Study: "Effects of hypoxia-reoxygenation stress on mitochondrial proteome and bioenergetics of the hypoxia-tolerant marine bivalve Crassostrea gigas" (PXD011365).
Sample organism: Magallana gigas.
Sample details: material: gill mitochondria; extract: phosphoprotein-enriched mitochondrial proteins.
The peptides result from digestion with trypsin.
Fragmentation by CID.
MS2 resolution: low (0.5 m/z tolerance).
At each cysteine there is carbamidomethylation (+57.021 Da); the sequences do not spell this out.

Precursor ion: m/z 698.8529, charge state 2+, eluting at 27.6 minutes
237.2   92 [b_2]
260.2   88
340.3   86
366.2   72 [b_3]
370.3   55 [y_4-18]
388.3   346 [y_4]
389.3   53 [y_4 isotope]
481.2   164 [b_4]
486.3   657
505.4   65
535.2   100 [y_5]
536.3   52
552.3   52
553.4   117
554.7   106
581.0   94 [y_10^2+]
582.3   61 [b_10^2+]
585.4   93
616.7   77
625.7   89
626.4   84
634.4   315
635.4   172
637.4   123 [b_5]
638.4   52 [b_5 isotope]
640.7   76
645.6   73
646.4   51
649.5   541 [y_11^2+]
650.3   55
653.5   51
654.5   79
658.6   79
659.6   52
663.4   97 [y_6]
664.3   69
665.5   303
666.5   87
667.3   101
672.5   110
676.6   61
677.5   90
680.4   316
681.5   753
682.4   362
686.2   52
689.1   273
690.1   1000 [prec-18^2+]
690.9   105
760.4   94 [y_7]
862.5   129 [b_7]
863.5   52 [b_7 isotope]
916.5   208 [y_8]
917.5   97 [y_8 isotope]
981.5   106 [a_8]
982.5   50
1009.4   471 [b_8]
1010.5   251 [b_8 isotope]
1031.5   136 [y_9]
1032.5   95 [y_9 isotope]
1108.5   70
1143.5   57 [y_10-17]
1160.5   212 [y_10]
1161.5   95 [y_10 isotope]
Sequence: VHEDRPQFPGSK
Match probability: 0.99
Other possibilities: none
Mods: none
Theoretical neutral mass: 1395.6895 Da
Mass error: +1.2 ppm
Cleavages seen: 9 of 11
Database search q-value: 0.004
Precursor neutral mass: 1395.691 Da